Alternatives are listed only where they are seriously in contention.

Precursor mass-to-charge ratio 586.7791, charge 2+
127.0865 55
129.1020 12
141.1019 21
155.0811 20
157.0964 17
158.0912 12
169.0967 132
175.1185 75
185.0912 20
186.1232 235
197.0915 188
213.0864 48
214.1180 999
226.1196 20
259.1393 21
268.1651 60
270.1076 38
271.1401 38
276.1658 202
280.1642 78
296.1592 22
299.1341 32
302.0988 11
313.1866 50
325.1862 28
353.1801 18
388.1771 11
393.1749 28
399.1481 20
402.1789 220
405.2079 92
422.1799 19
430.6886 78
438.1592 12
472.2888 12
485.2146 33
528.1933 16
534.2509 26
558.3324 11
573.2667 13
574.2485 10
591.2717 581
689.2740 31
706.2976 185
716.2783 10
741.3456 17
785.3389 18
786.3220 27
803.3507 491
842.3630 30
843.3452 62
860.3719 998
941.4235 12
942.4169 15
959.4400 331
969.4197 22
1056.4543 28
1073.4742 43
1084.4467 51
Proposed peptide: VNVGPDGEETR, near certain
PTMs: none | Molecular formula: C47H77N15O20 | Theoretical neutral mass: 1171.5469 Da | Precursor error: -2.8 ppm | Observed mass: 1171.544 Da | Residues whose order the peaks leave open: none
Fragment annotation:
m/z 127.0865: int GP-CO
m/z 129.1020: int VG-CO
m/z 155.0811: int GP
m/z 157.0964: int VG
m/z 158.0912: y1-NH3
m/z 175.1185: y1
m/z 185.0912: int PD-CO
m/z 186.1232: a2
m/z 197.0915: b2-NH3
m/z 213.0864: int PD
m/z 214.1180: b2
m/z 259.1393: y2-NH3
m/z 270.1076: int GPD
m/z 271.1401: int NVG
m/z 276.1658: y2
m/z 296.1592: b3-NH3
m/z 302.0988: int DGE
m/z 313.1866: b3
m/z 353.1801: b4-NH3
m/z 388.1771: y3-NH3
m/z 393.1749: y7-H2O 2+
m/z 399.1481: int PDGE
m/z 402.1789: y7 2+
m/z 405.2079: y3
m/z 422.1799: y8-NH3 2+
m/z 430.6886: y8 2+
m/z 528.1933: int PDGEE
m/z 534.2509: y4
m/z 573.2667: y5-H2O
m/z 574.2485: y5-NH3
m/z 591.2717: y5
m/z 689.2740: y6-NH3
m/z 706.2976: y6
m/z 785.3389: y7-H2O
m/z 786.3220: y7-NH3
m/z 803.3507: y7
m/z 842.3630: y8-H2O
m/z 843.3452: y8-NH3
m/z 860.3719: y8
m/z 941.4235: y9-H2O
m/z 942.4169: y9-NH3
m/z 959.4400: y9
m/z 1056.4543: y10-NH3
m/z 1073.4742: y10

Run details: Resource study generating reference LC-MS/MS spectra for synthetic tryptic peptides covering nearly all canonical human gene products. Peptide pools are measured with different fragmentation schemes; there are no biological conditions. Conditions of this sample: run type: standard. Fragmented using HCD. No biological sample was used; the peptides were synthesised.